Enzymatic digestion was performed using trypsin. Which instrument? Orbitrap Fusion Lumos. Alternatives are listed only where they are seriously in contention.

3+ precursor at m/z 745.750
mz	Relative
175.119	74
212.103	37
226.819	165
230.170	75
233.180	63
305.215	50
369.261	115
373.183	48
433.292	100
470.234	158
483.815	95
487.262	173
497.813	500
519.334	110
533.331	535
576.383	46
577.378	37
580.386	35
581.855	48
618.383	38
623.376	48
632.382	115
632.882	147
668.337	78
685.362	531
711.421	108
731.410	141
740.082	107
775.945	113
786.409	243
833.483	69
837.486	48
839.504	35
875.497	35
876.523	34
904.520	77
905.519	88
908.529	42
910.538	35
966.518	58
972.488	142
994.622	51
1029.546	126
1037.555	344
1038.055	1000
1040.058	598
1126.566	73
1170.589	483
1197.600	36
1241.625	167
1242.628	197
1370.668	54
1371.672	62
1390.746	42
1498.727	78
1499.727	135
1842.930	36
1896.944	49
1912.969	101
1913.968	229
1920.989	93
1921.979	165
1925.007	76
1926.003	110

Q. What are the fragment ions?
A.
* 533.331 = b4 2+
* 685.362 = y6
* 497.813 = b3 2+
* 1170.589 = y10
* 786.409 = y7
* 1242.628 = y11 iso1
* 487.262 = y4
* 1241.625 = y11
* 470.234 = y4-NH3
* 632.882 = b6 2+ iso1
* 972.488 = y8
* 1499.727 = y13 iso1
* 632.382 = b6 2+
* 369.261 = b1 2+
* 775.945 = b8 2+
* 740.082 = precursor-NH3 3+
* 433.292 = b2 2+
* 1498.727 = y13
* 668.337 = y6-NH3
* 175.119 = y1
* 1371.672 = y12 iso1
* 1370.668 = y12
* 994.622 = b3
* 305.215 = tag ion
* 623.376 = b6-H2O 2+
* 373.183 = y3-NH3
* 581.855 = b5 2+
* 212.103 = int(PN)

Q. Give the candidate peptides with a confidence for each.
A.
* (tmtpro)-K(tmtpro)QEAPTWTPTPNTR (prob. 99%)

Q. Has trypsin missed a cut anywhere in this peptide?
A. The enzyme failed to cut after K1, giving a count of 1.

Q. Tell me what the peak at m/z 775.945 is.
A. Peak m/z 775.945 -> b8 2+: the first 8 residues (KQEAPTWT), charge 2+.

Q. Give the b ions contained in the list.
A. b1, b2, b3, b4, b5, b6 and b8.

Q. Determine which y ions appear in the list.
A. y1, y4, y6, y7, y8, y10, y11, y12 and y13.